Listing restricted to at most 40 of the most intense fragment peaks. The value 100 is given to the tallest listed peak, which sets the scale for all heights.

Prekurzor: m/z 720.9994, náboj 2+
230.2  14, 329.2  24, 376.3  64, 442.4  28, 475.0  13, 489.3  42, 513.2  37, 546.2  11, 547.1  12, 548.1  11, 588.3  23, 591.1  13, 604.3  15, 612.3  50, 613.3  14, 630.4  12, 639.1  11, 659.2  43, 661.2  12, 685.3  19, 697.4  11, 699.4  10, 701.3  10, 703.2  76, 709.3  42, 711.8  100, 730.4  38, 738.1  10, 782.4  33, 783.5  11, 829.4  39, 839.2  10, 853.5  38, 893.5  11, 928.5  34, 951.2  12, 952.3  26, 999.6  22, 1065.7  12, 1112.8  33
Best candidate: (tmt)-VLAVVAAVLK(tmt) (confidence 0.99)
Modified residues: a TMT 6/10/11-plex tag on the N-terminus and a TMT 6/10/11-plex tag on K10 | Chemical formula: C63[13C]8H127N13[15N]2O15 | Calculated mass: 1439.9845 Da | Precursor error: -0.2 ppm | Intensity explained: 66% | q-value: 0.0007 | Protein match: Unconventional myosin-Ib (MYO1B, O43795) | Protein positions: 271-280 | Peptide ends: one end was not made by the enzyme | Order taken from the database: none
Identified fragments: b1 (329.2) | y1 (376.3) | b2 (442.4) | y2 (489.3) | b3 (513.2) | y3 (588.3) | b4 (612.3) | b4 M+1 (613.3) | y4 (659.2) | p-18^2+ (711.8) | y5 (730.4) | b6 (782.4) | b6 M+1 (783.5) | y6 (829.4) | b7 (853.5) | y7 (928.5) | y8 (999.6) | b9 (1065.7) | y9 (1112.8)

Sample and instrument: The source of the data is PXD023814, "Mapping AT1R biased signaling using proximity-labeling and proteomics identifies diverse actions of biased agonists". This one is from Homo sapiens. Sample conditions: material: cells (streptavidin-enriched proximity-labeled proteins); genotype: doxycycline-inducible AT1R-APEX overexpression; extract: biotin-streptavidin enrichment; method: TMT multiplexed labeling, Orbitrap. Digested with trypsin. The peptide ions were fragmented by CID. Low-resolution MS/MS; allow 0.5 m/z on fragment masses.